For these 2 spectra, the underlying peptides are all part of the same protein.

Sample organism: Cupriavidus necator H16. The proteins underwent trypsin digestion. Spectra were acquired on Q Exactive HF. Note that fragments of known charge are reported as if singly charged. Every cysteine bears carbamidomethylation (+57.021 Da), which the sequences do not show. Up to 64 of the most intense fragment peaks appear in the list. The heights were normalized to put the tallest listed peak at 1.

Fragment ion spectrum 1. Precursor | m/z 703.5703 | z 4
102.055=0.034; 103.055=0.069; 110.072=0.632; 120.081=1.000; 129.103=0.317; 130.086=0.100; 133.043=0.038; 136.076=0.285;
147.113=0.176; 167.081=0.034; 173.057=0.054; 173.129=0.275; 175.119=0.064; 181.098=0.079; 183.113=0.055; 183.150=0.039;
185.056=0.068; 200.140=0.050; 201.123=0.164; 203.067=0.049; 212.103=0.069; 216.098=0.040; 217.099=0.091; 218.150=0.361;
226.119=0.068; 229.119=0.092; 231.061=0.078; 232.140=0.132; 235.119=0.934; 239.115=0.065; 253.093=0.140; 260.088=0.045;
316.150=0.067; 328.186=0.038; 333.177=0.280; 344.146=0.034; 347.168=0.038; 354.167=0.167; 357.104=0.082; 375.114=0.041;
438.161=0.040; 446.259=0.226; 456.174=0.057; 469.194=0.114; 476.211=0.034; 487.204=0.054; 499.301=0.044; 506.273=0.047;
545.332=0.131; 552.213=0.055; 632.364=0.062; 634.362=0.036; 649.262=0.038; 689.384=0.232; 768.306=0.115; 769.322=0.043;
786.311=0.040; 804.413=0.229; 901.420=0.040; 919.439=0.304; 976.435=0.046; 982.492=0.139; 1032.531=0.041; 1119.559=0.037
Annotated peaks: 147.113 [y1 +K] | 218.150 [y2 +A] | 333.177 [y3 +D] | 446.259 [y4 +I] | 545.332 [y5 +V] | 632.364 [y6 +S] | 689.384 [y7 +G] | 804.413 [y8 +D] | 919.439 [y9 +D] | 1032.531 [y10 +L] | 1119.559 [y11 +S] | 235.119 [b2 +HP] | 487.204 [b4 +HD] | 786.311 [b7 +PSD] | 129.103 [y1-H2O] | 130.086 [y1-NH3] | 200.140 [y2-H2O] | 201.123 [y2-NH3] | 316.150 [y3-NH3] | 901.420 [y9-H2O] | 354.167 [b3-H2O] | 469.194 [b4-H2O] | 768.306 [b7-H2O] | 173.057 [DG internal] | 185.056 [SD-H2O internal] | 203.067 [SD internal] | 212.103 [PN internal] | 229.119 [LD internal] | 231.061 [DD internal] | 239.115 [HT internal] | 253.093 [HD internal] | 260.088 [DGS internal] | 328.186 [VID internal] | 344.146 [LDD internal] | 375.114 [DDGS internal] | 649.262 [PHDPSD internal] | 110.072 [imm(H)] | 120.081 [imm(F)] | 136.076 [imm(Y)]
Suggested sequence: HPHDPSDPNHTFYFSLDDGSVIDAK
Probability correct: 99%

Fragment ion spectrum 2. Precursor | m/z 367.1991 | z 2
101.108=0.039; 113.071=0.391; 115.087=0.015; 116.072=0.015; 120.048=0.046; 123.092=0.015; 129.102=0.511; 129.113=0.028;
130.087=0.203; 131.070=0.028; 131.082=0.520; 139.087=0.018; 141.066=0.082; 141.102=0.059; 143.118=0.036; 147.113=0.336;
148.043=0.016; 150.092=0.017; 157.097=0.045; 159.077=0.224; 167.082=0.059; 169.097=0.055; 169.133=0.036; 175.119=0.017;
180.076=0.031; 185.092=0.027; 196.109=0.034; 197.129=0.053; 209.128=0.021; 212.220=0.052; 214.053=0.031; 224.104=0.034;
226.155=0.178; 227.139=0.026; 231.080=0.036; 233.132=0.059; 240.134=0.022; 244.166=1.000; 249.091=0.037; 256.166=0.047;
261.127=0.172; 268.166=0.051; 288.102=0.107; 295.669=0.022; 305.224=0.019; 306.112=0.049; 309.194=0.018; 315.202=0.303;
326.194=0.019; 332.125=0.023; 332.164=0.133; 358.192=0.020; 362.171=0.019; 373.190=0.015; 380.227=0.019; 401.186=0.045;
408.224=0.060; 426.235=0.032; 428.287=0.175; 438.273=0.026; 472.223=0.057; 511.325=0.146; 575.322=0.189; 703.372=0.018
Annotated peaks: 147.113 [y1 +K] | 244.166 [y2 +P] | 315.202 [y3 +A] | 428.287 [y4 +L] | 575.322 [y5 +M[Oxidation]] | 159.077 [b2 +GT] | 306.112 [b3 +M[Oxidation]] | 129.102 [y1-H2O] | 130.087 [y1-NH3] | 226.155 [y2-H2O] | 227.139 [y2-NH3] | 511.325 [y5-CH4SO] | 141.066 [b2-H2O] | 288.102 [b3-H2O] | 401.186 [b4-H2O] | 426.235 [b5-CH4SO] | 472.223 [b5-H2O] | 131.082 [a2] | 358.192 [p-H2O++] | 141.102 [AP-CO internal] | 169.097 [AP internal] | 231.080 [TM[Oxidation]-H2O internal] | 233.132 [M[Oxidation]L-CO internal] | 249.091 [TM[Oxidation] internal] | 261.127 [M[Oxidation]L internal] | 332.164 [M[Oxidation]LA internal] | 101.108 [imm(K)]
Suggested sequence: GTM[Oxidation]LAPK
Probability correct: 99%

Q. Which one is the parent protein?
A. Putative methyltransferase (H16_A3682, Q0K5I2).

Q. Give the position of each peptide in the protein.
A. HPHDPSDPNHTFYFSLDDGSVIDAK (63-87), GTMLAPK (158-164).

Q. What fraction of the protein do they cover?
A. 19% coverage, from 32 of 171 residues.